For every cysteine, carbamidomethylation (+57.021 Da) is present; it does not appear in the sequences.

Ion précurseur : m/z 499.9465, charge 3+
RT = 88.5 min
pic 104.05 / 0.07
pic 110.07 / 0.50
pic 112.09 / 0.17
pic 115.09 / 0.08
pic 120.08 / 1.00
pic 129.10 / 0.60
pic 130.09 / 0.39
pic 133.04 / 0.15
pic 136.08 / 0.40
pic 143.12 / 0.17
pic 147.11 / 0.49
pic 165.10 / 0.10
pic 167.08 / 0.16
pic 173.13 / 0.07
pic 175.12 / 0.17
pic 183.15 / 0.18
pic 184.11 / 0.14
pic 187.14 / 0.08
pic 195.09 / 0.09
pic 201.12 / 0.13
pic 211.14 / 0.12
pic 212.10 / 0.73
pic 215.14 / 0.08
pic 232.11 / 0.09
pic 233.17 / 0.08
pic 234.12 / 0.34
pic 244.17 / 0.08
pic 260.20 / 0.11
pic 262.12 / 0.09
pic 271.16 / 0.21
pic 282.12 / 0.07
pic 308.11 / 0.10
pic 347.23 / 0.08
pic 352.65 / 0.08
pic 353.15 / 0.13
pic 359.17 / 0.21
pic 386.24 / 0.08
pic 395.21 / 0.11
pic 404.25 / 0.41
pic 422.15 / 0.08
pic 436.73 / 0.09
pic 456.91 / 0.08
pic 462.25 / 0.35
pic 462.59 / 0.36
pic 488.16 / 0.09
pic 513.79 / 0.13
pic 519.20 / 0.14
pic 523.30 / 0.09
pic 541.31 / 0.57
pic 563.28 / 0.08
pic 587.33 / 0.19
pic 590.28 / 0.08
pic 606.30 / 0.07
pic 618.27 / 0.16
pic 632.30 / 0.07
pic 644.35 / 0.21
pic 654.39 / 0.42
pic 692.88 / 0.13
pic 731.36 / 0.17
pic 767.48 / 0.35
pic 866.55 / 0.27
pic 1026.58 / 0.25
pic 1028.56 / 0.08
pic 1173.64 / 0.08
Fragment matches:
147.11 → y1 +K
260.20 → y2 +L
347.23 → y3 +S
404.25 → y4 +G
541.31 → y5 +H
271.16 → y5++
654.39 → y6 +L
767.48 → y7 +L
866.55 → y8 +V
1026.58 → y9 +C
513.79 → y9++
1173.64 → y10 +F
587.33 → y10++
644.35 → y11++ +N
692.88 → y12++ +P
462.25 → y12+++
211.14 → b2 +IP
731.36 → b6
129.10 → y1-H2O
130.09 → y1-NH3
386.24 → y4-H2O
523.30 → y5-H2O
183.15 → a2
173.13 → int SL-CO
184.11 → int PN-CO
195.09 → int HG
201.12 → int SL
212.10 → int PN
234.12 → int NF-CO
262.12 → int NF
282.12 → int HGS
308.11 → int FC
359.17 → int PNF
395.21 → int LHGS
422.15 → int NFC
519.20 → int PNFC
618.27 → int PNFCV
110.07 → H immonium
120.08 → F immonium
133.04 → C(cam) immonium
462.59 → y12+++ 13C
Proposed sequence: IPNFCVLLHGSLK
Confidence: 99%
Modifications: only the fixed ones
Calculated mass: 1496.8174 Da
Mass error: +0.2 ppm
Intensity explained: 80%
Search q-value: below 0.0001
Protein: Integrator complex subunit 14 (INTS14, Q96SY0)
Protein positions: 306-318
Taxon: Homo sapiens
Precursor neutral mass: 1496.818 Da
Order taken from the database: none

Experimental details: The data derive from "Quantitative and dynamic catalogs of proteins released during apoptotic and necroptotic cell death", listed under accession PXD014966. Organism(s): Homo sapiens. Conditions of this sample: time: 3 h; method: label-free. Digestion was done with trypsin. Fragmentation | HCD.